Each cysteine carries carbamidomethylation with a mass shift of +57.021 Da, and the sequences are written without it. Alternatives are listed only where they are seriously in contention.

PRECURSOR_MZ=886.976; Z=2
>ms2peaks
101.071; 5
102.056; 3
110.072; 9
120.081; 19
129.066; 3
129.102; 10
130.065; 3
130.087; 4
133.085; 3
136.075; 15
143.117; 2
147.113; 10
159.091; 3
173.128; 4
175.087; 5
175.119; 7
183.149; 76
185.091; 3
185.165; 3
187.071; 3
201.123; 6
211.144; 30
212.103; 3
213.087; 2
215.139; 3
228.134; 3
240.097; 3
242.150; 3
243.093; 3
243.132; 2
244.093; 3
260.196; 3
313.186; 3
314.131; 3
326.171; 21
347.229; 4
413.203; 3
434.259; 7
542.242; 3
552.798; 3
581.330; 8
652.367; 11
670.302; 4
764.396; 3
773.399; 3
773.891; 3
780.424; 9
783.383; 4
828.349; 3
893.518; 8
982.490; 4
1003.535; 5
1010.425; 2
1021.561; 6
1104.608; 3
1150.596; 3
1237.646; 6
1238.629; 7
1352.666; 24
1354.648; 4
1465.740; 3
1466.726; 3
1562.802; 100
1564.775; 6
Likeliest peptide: PIPLDSEQLQAFSSLK (99%)
Elemental formula: C80H129N19O26; Monoisotopic mass: 1771.9356 Da; Intensity explained: 74%; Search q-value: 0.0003; Protein: Carbonic anhydrase (ca4a, A0A8N1Z0C7); Location: 240-255; Taxon: Danio rerio; Neutral mass: 1771.937 Da; Residues whose order the peaks leave open: P1-I2, S6-E7
Identified fragments:
ion	m/z
y1	147.113
y2	260.196
y3	347.229
y4	434.259
y5	581.330
y6	652.367
y7	780.424
y8	893.518
y9	1021.561
y11	1237.646
y12	1352.666
y13	1465.740
y14	1562.802
b2	211.144
y1-H2O	129.102
y1-NH3	130.087
y14-NH3²⁺	773.399
a2	183.149
SL-CO internal	173.128
SL internal	201.123
QL internal	242.150
LQA internal	313.186
PLD internal	326.171
PLDS internal	413.203
PLDSE internal	542.242
PLDSEQ internal	670.302
immonium Q	101.071
immonium E	102.056
immonium F	120.081

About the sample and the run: Taxon: Danio rerio. The sample: material: larval heads. The protein sample was treated with trypsin for digestion. Spectrometer: Q Exactive. Processing: isotope clusters collapsed and converted to charge 1; other peaks left as measured.